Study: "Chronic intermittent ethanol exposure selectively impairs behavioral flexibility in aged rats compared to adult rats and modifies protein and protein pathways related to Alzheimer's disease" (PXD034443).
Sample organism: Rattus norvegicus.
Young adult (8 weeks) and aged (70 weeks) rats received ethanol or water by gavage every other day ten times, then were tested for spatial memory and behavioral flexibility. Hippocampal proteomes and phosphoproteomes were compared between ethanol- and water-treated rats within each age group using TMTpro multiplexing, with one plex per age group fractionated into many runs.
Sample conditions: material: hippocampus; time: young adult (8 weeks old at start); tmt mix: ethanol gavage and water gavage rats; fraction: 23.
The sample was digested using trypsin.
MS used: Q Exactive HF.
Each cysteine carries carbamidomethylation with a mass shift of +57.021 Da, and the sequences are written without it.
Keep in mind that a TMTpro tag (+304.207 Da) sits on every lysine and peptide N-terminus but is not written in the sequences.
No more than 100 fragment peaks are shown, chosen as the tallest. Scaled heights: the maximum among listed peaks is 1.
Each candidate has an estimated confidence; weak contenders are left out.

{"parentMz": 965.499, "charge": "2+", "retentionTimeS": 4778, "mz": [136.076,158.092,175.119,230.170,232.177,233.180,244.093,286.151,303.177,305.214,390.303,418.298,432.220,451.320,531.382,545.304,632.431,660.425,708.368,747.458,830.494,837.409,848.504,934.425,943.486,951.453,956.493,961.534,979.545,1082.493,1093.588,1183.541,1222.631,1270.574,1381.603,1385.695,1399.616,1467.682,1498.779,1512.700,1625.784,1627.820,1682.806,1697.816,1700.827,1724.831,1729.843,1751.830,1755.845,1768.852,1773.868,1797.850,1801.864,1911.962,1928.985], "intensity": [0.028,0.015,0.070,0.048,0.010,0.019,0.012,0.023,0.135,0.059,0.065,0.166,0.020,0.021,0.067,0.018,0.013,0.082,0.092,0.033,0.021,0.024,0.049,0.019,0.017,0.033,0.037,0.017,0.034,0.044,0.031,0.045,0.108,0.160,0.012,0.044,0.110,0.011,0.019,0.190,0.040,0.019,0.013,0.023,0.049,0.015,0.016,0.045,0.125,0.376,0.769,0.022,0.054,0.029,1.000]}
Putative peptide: LLESTMNEYIEQR
Confidence in the match: confident, 99%
PTMs: only the fixed ones
Calculated monoisotopic mass: 1928.9838 Da
Explained intensity: 41%
Cleavages seen: 12 of 12
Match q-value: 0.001
Observed mass: 1928.983 Da
Peptide ends: one end was not made by the enzyme
Order taken from the database: none
Marked peaks: 136.076 -> imm Y, 158.092 -> y(1)-NH3+, 175.119 -> y(1)+, 244.093 -> int. NE, 286.151 -> y(2)-NH3+, 303.177 -> y(2)+, 305.214 -> intact tag, 390.303 -> a(1)+, 418.298 -> b(1)+, 432.220 -> y(3)+, 531.382 -> b(2)+, 545.304 -> y(4)+, 632.431 -> a(3)+, 660.425 -> b(3)+, 708.368 -> y(5)+, 747.458 -> b(4)+, 830.494 -> b(5)-H2O+, 837.409 -> y(6)+, 848.504 -> b(5)+, 934.425 -> y(7)-NH3+, 951.453 -> y(7)+, 956.493 -> precursor-H2O++, 961.534 -> b(6)-H2O+, 979.545 -> b(6)+, 1082.493 -> y(8)+, 1093.588 -> b(7)+, 1183.541 -> y(9)+, 1222.631 -> b(8)+, 1270.574 -> y(10)+, 1381.603 -> y(11)-H2O+, 1385.695 -> b(9)+, 1399.616 -> y(11)+, 1498.779 -> b(10)+, 1512.700 -> y(12)+, 1627.820 -> b(11)+